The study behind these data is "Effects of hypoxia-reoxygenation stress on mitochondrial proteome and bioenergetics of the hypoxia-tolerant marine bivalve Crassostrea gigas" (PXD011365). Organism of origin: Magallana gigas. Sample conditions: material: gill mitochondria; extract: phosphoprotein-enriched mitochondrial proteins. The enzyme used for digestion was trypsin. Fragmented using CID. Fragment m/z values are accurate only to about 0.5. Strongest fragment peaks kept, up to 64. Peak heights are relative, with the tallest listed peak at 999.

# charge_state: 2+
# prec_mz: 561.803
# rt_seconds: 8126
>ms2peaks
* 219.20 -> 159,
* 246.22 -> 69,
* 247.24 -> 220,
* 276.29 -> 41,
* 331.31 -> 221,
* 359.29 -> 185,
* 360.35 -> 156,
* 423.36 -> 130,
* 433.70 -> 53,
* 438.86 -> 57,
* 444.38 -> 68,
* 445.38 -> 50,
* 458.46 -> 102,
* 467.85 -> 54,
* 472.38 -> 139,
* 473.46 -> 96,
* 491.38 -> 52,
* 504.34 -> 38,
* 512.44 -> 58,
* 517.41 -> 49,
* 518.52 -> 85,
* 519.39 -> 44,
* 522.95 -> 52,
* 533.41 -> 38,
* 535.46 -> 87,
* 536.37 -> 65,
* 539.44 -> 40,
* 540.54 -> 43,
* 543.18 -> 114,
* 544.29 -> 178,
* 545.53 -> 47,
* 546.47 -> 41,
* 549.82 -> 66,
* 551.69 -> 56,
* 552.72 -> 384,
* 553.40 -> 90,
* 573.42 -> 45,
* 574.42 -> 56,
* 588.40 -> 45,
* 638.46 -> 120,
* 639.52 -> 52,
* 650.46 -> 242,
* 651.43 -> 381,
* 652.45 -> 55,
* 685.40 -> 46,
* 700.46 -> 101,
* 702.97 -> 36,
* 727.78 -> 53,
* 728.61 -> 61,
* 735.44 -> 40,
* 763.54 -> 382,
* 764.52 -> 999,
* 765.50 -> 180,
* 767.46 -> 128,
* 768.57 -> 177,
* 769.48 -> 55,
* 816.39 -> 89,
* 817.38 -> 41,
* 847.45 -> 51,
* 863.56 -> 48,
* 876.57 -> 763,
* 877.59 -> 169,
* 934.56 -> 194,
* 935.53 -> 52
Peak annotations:
276.29	y2
423.36	y3
536.37	y4
651.43	y5
764.52	y6
877.59	y7
934.56	y8
467.85	y8++
533.41	y9++
246.22	b3
359.29	b4
472.38	b5
700.46	b7
847.45	b8
331.31	a4
444.38	a5
552.72	prec-H2O++
652.45	y5 isotope
765.50	y6 isotope
935.53	y8 isotope
Ranking:
* GMGIIDIFTR | very high
Modified residues: none | Molecular formula: C50H83N13O14S | Cleavages seen: 8 of 9 | Source protein: Serpin B9 (CGI_10011627, K1QZP2) | Protein's organism: Magallana gigas | Order taken from the database: T9-R10